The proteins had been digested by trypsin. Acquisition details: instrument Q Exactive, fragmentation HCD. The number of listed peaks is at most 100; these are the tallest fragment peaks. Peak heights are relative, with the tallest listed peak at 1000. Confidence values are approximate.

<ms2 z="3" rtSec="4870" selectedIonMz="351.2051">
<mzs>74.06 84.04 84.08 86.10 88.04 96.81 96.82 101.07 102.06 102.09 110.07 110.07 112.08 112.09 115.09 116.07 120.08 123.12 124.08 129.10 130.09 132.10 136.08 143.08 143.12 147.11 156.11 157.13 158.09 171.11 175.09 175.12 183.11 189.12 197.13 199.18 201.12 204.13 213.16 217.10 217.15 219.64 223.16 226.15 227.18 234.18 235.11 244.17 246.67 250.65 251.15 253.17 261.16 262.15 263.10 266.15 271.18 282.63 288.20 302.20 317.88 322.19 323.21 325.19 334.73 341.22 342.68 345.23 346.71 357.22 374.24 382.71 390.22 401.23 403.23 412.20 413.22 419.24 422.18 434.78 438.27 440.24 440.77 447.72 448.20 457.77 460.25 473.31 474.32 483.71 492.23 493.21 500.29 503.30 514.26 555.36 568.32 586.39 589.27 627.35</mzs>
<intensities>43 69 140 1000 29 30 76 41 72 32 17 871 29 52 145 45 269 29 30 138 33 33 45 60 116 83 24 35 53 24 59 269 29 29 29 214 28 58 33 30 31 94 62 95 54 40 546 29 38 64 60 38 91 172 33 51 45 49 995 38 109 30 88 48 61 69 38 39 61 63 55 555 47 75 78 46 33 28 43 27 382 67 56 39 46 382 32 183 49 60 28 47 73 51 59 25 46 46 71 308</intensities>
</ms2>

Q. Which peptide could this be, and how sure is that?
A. HLRLEDIR
Est. probability: 99%

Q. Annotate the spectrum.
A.
175.12: y1
288.20: y2
403.23: y3
401.23: y6++
457.77: y7++
251.15: b2
204.13: b3++
325.19: b5++
382.71: b6++
158.09: y1-NH3
271.18: y2-NH3
514.26: y4-H2O
627.35: y5-H2O
390.22: b3-NH3
503.30: b4-NH3
223.16: a2
84.04: immonium E-H2O
86.10: immonium L/I
88.04: immonium D
102.06: immonium E
110.07: immonium H
112.09: immonium R-NH3

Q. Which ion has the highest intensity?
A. m/z 86.10 is due to immonium L/I, that is, the immonium ion of leucine or isoleucine.